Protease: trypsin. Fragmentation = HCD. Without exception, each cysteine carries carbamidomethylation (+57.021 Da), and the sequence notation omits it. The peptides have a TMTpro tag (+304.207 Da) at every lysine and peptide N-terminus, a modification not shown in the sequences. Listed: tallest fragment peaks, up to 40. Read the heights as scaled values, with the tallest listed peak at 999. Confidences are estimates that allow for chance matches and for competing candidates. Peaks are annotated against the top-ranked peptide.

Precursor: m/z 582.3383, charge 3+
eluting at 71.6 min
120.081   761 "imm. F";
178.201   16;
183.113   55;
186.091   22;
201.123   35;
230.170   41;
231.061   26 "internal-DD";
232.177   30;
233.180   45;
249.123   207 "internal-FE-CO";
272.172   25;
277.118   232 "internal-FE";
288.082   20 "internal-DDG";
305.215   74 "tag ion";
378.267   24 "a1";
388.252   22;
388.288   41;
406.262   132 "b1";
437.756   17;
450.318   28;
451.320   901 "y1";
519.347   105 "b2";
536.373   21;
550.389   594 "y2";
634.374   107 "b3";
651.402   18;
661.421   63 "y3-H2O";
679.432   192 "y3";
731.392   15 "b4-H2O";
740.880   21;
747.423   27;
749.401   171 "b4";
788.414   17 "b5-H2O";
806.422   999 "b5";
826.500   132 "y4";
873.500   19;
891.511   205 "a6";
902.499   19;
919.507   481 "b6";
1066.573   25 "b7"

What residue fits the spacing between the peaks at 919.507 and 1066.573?
Delta = 147.066; match: phenylalanine (F) (residue mass 147.068).

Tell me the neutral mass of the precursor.
In daltons, 1743.993, from (m/z − 1.00728) × 3.

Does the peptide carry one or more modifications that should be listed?
No modification to report.

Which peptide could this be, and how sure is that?
- TIDDGIFEVK 0.99

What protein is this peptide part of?
Heat shock 70 kDa protein 1-like (Hspa1l, P16627), residues 213 to 222 (not unique: other genes encoding it, 7).

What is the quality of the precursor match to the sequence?
Theory gives m/z 582.3374; the error is then +1.5 ppm.